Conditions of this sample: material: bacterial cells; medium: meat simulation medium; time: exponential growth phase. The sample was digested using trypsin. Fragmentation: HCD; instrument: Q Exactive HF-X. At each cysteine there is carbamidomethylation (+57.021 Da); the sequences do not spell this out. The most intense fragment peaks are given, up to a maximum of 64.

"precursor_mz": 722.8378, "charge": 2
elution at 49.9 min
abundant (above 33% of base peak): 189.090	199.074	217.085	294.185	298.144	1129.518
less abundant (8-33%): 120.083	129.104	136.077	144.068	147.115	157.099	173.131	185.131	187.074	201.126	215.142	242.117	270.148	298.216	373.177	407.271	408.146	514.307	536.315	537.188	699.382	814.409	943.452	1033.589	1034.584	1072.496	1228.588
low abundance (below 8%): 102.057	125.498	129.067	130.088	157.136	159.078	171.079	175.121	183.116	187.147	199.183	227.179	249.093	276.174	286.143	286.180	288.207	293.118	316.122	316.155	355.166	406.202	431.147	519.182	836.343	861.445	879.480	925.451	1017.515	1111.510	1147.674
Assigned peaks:
147.115: y1
294.185: y2
407.271: y3
536.315: y4
699.382: y5
814.409: y6
943.452: y7
1072.496: y8
1129.518: y9
1228.588: y10
217.085: b2
316.155: b3
373.177: b4
129.104: y1-H2O
130.088: y1-NH3
276.174: y2-H2O
925.451: y7-H2O
1111.510: y9-H2O
199.074: b2-H2O
298.144: b3-H2O
355.166: b4-H2O
189.090: a2
157.099: internal VG
159.078: internal GE-CO
173.131: internal TV-CO
183.116: internal TV-H2O
187.074: internal GE
201.126: internal TV
286.143: internal VGE
293.118: internal YE
406.202: internal YEI
408.146: internal EDY
431.147: internal GEED
537.188: internal EEDY
102.057: imm. E
120.083: imm. F
136.077: imm. Y
Candidates, best first:
1) DTVGEEDYEIFK: 99%
Formula: C64H93N13O25
Calculated monoisotopic mass: 1443.6406 Da
Mass error: +14.2 ppm
Intensity explained: 76%